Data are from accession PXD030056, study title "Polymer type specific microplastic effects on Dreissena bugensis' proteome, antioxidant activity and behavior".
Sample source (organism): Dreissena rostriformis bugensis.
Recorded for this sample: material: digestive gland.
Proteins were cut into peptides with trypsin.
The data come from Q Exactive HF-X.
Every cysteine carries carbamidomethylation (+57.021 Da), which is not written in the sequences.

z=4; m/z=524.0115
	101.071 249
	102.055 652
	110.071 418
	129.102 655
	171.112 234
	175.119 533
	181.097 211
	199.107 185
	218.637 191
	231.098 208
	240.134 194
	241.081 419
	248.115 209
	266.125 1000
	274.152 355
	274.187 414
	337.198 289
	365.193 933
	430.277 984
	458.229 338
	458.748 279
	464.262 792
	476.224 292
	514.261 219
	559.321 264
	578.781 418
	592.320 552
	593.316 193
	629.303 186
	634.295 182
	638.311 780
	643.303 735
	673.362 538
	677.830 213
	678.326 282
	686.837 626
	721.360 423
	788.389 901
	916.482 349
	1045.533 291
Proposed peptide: no peptide assigned